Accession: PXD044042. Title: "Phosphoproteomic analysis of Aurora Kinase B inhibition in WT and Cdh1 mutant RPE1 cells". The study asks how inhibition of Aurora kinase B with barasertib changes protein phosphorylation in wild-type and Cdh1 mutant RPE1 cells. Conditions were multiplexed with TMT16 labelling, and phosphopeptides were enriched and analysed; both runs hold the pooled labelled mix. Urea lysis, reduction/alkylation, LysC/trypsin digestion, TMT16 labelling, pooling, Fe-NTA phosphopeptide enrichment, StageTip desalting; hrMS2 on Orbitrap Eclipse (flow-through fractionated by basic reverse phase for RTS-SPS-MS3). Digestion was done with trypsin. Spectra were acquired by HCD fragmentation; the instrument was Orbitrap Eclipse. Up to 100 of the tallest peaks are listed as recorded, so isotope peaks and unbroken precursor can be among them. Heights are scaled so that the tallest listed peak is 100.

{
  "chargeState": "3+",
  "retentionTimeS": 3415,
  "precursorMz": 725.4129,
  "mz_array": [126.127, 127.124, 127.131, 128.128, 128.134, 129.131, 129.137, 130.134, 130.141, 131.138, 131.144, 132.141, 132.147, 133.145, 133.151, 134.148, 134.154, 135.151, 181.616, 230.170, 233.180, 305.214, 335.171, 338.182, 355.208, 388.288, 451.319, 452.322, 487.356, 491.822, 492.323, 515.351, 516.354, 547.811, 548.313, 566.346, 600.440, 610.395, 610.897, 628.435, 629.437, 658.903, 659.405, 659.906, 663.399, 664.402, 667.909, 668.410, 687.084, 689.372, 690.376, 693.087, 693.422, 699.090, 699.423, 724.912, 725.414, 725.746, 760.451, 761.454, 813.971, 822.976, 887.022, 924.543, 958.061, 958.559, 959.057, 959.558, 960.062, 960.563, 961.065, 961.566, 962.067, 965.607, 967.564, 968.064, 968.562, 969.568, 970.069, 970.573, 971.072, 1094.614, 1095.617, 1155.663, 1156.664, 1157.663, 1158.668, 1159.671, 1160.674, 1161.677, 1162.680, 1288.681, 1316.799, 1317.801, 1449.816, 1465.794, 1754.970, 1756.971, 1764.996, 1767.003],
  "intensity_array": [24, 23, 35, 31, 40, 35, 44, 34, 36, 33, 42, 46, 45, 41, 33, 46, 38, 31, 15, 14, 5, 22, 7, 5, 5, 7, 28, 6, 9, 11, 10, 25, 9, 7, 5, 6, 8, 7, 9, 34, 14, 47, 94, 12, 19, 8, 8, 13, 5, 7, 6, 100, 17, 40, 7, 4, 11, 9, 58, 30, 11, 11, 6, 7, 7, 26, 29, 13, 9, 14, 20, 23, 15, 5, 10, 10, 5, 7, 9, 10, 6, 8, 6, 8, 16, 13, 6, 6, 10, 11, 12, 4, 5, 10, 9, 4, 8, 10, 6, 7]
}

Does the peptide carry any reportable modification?
Yes (a TMTpro tag on the N-terminus, phosphorylation on S10 and a TMTpro tag on K14).

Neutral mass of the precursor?
The calculation (m/z − 1.00728) × 3 returns 2173.217 Da.

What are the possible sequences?
[+304.2071]-PLLPTRPPAS[+79.9663]PPDK[+304.2071], confident

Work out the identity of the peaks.
126.127 is reporter ion, 127.124 is reporter ion, 127.131 is reporter ion, 128.128 is reporter ion, 128.134 is reporter ion, 129.131 is reporter ion, 129.137 is reporter ion, 130.134 is reporter ion, 130.141 is reporter ion, 131.138 is reporter ion, 131.144 is reporter ion, 132.141 is reporter ion, 132.147 is reporter ion, 133.145 is reporter ion, 133.151 is reporter ion, 134.148 is reporter ion, 134.154 is reporter ion, 135.151 is reporter ion, 305.214 is cleaved tag, 355.208 is int(PTR), 451.319 is y_1, 452.322 is y_1 13C, 487.356 is a_2, 491.822 is b_6(2+), 492.323 is b_6(2+) 13C, 515.351 is b_2, 516.354 is b_2 13C, 547.811 is y_8-H3PO4(2+), 548.313 is y_8-H3PO4(2+) 13C, 566.346 is y_2, 600.440 is a_3, 628.435 is b_3, 629.437 is b_3 13C, 658.903 is b_10-H3PO4(2+), 663.399 is y_3, 664.402 is y_3 13C, 725.414 is p(3+), 725.746 is p(3+) 13C, 760.451 is y_4, 761.454 is y_4 13C, 965.607 is b_6-NH3, 1094.614 is y_8-H3PO4, 1095.617 is y_8-H3PO4 13C, 1316.799 is b_10-H3PO4

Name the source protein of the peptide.
Transcription factor Gibbin (AHDC1, Q5TGY3), residues 37 to 50.

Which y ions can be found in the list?
y1, y2, y3 and y4.

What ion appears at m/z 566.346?
m/z 566.346: y_2, the last 2 residues (DK), charge 1+.

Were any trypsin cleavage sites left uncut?
Zero.